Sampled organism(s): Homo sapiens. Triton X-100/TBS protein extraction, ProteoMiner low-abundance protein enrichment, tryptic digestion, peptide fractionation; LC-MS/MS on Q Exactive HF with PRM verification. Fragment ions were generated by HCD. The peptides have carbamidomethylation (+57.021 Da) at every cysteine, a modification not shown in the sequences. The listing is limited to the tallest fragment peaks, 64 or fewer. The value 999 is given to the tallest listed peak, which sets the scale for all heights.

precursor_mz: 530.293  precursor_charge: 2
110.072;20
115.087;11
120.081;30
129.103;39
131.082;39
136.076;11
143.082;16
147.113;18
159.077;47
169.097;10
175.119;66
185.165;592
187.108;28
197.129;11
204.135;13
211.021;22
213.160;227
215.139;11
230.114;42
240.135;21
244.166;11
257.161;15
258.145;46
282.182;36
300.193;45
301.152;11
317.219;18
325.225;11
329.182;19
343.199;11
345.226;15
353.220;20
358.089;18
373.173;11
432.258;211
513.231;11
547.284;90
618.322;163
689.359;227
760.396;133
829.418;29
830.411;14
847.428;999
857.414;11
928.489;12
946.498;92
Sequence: IVSAAADSAVR - near certain
PTMs: none
Formula: C44H78N14O16
Share of listed intensity explained: 92%
Bond coverage: 9 of 10
Source protein: Elongator complex protein 2 (ELP2, Q6IA86)
Protein positions: 130-140
Taxon: Homo sapiens
Precursor neutral mass: 1058.571 Da
Marked peaks:
| m/z | ion |
|---|---|
| 115.087 | int(AA-CO) |
| 131.082 | int(SA-CO) |
| 143.082 | int(AA) |
| 159.077 | int(SA) |
| 169.097 | int(VS-H2O) |
| 175.119 | y1+ |
| 185.165 | a2+ |
| 187.108 | int(VS) |
| 213.160 | b2+ |
| 230.114 | int(SAA) |
| 240.135 | int(VSA-H2O) |
| 257.161 | y2-NH3+ |
| 258.145 | int(VSA) |
| 282.182 | b3-H2O+ |
| 300.193 | b3+ |
| 301.152 | y6-NH3++ |
| 329.182 | int(VSAA) |
| 345.226 | y3+ |
| 353.220 | b4-H2O+ |
| 373.173 | int(DSAV) |
| 432.258 | y4+ |
| 547.284 | y5+ |
| 618.322 | y6+ |
| 689.359 | y7+ |
| 760.396 | y8+ |
| 829.418 | y9-H2O+ |
| 847.428 | y9+ |
| 928.489 | y10-H2O+ |
| 946.498 | y10+ |